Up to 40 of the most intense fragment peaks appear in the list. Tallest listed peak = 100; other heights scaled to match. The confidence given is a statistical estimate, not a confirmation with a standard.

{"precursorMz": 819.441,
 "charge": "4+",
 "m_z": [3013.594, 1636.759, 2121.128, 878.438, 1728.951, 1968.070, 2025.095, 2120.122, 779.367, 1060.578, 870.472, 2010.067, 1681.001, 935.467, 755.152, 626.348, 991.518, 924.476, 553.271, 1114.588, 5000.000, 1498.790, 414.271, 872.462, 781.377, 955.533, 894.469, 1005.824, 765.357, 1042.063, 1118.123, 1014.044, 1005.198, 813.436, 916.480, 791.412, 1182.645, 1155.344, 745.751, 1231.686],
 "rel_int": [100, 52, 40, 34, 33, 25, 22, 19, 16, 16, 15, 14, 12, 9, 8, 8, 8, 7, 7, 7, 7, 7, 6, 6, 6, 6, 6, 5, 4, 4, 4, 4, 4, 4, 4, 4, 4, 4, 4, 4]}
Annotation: {"y4": 414.271, "internal-PNNNL": 553.271, "y6": 626.348, "b7": 813.436, "y8": 870.472, "b8-H2O": 894.469, "y10": 1114.588, "y22²⁺": 1231.686, "y27-H2O²⁺": 1498.790, "y19": 2121.128, "b27-H2O": 3013.594}
Best hit: IFPNNNLVEIPANHAIFQKPFPFPN[+0.9840]GLPK, tentative
Measured neutral mass: 3273.735 Da

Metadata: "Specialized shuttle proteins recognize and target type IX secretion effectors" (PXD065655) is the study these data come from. Origin (species): Flavobacterium johnsoniae. The sample: strain: CJ1827 (streptomycin-resistant derivative of ATCC 17061); material: cell lysate; medium: Casitone Yeast Extract (CYE); extract: anti-GFP co-immunoprecipitation after DSSO cross-linking. Proteins were digested with trypsin. MS used: Q Exactive Plus. Charge deconvolution was applied to those fragments whose charge was readable.